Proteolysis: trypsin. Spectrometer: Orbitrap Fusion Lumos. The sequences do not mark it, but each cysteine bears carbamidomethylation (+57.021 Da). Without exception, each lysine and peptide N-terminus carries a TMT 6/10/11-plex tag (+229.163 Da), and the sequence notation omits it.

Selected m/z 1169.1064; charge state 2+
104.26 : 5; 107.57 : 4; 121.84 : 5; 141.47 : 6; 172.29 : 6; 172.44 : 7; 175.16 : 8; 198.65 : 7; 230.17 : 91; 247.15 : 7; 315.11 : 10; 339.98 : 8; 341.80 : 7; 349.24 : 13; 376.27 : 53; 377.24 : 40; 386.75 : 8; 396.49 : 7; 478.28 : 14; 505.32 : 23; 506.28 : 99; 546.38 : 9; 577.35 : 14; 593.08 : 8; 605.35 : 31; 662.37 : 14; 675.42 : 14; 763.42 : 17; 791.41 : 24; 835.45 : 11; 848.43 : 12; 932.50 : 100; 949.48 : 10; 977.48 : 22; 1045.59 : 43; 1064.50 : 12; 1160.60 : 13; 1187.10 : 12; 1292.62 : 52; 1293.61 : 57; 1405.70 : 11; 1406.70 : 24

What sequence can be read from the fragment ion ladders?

The 2+ precursor ion, m/z 1169.1064, has neutral mass 2336.198 Da.

For the y series, read from the C-terminus and start from water plus a proton (19.018):
y1 376.27: +357.25 = K(+229.16)
y2 505.32: +129.05 = E
y4 675.42: +170.10 = possibly A + V, or G + L/I (order not shown)
y5 835.45: +160.03 = C(+57.02)
y6 932.50: +97.05 = P
y7 1045.59: +113.09 = L/I
From the final y ion to the full peptide (MH+): 1291.62 = residues left unassigned

We read the b series from the N-terminus, starting from a proton (1.007):
b1 377.24: +376.23 = F with the terminal +229.16
b2 506.28: +129.04 = E
b3 605.35: +99.07 = V
b4 662.37: +57.02 = G
b5 791.41: +129.04 = E
b6 848.43: +57.02 = G
b7 977.48: +129.05 = E
b8 1064.50: +87.02 = S
b10 1292.62: +228.12 = possibly D + L/I, or E + V (order not shown)
b11 1405.70: +113.08 = L/I

The steps fix FEVGEGES[228.12 Da]LPC[170.10 Da]EK, where a mass stands for residues that they leave open. L = Leu or Ile.

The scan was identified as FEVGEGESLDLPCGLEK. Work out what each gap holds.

Gap 228.12 -> LD (228.111)
Gap 170.10 -> GL (170.106)
Calculated mass 2336.198 Da; observed 2336.198 Da.

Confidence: 0.99
Ion assignments: 230.17: intact tag | 315.11: int(PCG) | 349.24: a1 | 376.27: y1 | 377.24: b1 | 478.28: a2 | 505.32: y2 | 506.28: b2 | 577.35: a3 | 605.35: b3 | 662.37: b4 | 675.42: y4 | 763.42: a5 | 791.41: b5 | 835.45: y5 | 848.43: b6 | 932.50: y6 | 949.48: a7 | 977.48: b7 | 1045.59: y7 | 1064.50: b8 | 1292.62: b10 | 1293.61: b10 13C | 1405.70: b11